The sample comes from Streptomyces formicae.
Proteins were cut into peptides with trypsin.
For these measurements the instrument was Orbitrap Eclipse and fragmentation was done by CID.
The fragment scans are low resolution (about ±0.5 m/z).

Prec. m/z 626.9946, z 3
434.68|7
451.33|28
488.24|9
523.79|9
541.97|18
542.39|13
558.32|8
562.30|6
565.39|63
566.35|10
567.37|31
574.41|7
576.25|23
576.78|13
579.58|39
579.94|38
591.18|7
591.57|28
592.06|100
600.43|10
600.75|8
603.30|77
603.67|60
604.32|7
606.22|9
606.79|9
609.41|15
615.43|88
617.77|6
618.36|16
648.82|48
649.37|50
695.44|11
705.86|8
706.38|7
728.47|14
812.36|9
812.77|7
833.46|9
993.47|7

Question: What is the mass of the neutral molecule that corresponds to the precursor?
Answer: In daltons, 1877.962, from (m/z − 1.00728) × 3.

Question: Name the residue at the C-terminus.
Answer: K, lysine.

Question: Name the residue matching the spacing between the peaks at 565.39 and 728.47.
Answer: With a residue mass of 163.06, tyrosine (Y) matches the gap of 163.08.

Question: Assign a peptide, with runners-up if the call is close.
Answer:
1. (+304.21)-IAC(+57.02)PSC(+57.02)GTYNK(+304.21)	99%

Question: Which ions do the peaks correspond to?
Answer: 434.68 y5-H2O++; 451.33 y1; 488.24 b6-H2O++; 523.79 y6++; 558.32 y7-H2O++; 565.39 y2; 566.35 y2 isotope; 567.37 y7++; 576.25 b8++; 606.79 y8-H2O++; 648.82 b9-H2O++; 649.37 b3; 705.86 b10-H2O++; 728.47 y3; 833.46 b5; 993.47 b6

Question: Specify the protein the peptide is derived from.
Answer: 50S ribosomal protein L32 (rpmF, A0ABY3WIK4), residues 41 to 51.